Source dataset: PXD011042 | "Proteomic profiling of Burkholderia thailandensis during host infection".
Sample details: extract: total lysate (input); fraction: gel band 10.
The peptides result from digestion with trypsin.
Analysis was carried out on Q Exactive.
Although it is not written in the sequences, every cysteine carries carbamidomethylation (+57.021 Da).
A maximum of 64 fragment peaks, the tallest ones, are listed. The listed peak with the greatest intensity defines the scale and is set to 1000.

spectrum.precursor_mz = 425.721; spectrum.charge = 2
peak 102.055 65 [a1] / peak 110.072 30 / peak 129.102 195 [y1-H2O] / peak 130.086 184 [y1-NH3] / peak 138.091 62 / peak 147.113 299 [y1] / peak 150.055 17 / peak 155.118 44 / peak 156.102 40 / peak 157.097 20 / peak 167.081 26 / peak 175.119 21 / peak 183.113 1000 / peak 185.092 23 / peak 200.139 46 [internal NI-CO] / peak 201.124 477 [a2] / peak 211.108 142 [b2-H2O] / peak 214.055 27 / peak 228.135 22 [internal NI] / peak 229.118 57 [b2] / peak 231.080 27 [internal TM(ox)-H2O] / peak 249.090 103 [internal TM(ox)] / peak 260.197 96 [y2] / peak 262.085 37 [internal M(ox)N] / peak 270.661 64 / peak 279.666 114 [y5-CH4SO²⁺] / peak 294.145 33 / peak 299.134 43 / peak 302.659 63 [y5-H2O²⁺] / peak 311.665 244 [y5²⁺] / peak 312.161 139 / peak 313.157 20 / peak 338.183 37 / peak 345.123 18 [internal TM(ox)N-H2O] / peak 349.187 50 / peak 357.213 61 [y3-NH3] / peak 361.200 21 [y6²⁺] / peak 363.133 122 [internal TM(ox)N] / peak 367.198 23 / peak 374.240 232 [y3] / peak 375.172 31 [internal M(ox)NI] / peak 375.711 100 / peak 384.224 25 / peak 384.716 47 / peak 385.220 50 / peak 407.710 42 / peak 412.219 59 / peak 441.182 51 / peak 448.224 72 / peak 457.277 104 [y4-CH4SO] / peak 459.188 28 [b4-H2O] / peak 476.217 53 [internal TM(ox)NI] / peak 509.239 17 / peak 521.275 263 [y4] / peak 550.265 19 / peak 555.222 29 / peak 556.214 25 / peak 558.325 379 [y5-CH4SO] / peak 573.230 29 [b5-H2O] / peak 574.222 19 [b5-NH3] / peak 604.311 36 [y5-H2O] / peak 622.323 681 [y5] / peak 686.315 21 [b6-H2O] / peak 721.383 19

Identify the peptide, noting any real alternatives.
EVTM(ox)NIK (prob. 99%)

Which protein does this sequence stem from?
Small ribosomal subunit protein uS13 (rpsM, Q2SU50, Burkholderia thailandensis), residues 72 to 78.